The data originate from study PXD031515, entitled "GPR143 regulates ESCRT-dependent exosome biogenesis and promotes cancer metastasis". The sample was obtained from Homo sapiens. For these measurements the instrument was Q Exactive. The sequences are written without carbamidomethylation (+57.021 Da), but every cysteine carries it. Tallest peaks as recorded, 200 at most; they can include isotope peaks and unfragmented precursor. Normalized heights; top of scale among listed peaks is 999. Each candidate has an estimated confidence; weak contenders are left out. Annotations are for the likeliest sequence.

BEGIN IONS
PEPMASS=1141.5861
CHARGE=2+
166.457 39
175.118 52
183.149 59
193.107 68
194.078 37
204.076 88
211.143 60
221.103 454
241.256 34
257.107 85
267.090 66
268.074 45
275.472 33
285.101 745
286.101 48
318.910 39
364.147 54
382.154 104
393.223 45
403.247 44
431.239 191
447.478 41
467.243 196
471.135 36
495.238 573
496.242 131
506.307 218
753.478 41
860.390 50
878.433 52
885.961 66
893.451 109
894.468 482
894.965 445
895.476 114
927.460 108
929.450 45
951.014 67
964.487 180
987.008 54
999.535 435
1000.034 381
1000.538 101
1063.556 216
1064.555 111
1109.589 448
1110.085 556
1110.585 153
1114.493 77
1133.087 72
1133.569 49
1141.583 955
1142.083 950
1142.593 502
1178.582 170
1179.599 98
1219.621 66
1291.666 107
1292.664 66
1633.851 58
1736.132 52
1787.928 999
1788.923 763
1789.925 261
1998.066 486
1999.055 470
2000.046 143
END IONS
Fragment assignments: 175.118 = y1; 393.223 = y3; 506.307 = y4; 893.451 = y9; 964.487 = y10; 1063.556 = y11; 1178.582 = y12; 1291.666 = y13; 1633.851 = y16; 1787.928 = y18; 894.468 = y18^2+; 951.014 = y19^2+; 1998.066 = y20; 999.535 = y20^2+; 285.101 = b2; 382.154 = b3; 495.238 = b4; 1219.621 = b11; 885.961 = y18-NH3^2+; 221.103 = b2-CH4SO; 267.090 = b2-H2O; 364.147 = b3-H2O; 431.239 = b4-CH4SO; 257.107 = a2; 467.243 = a4; 1109.589 = p-CH4SO^2+; 1133.087 = p-NH3^2+; 1141.583 = p^2+; 183.149 = PL-CO internal; 211.143 = PL internal; 286.101 = b2 M+1; 496.242 = b4 M+1; 894.965 = y18^2+ M+1; 895.476 = y18^2+ M+2; 1000.034 = y20^2+ M+1; 1000.538 = y20^2+ M+2; 1064.555 = y11 M+1; 1110.085 = p-CH4SO^2+ M+1; 1110.585 = p-CH4SO^2+ M+2; 1142.083 = p^2+ M+1; 1142.593 = p^2+ M+2; 1179.599 = y12 M+1; 1292.664 = y13 M+1; 1788.923 = y18 M+1; 1789.925 = y18 M+2; 1999.055 = y20 M+1; 2000.046 = y20 M+2
Ranking: {"M(+15.99)HPLPGTQLLDVAGGTGDIAFR": 0.99}
PTMs: oxidation on M1
Chemical formula: C100H160N28O31S
Monoisotopic mass: 2281.1525 Da
Intensity explained: 93%
Backbone bonds with an ion: 12 of 21
Species: Homo sapiens
Residues whose order the peaks leave open: M1-H2, P5-G6, T7-L9, G14-D18, A20-F21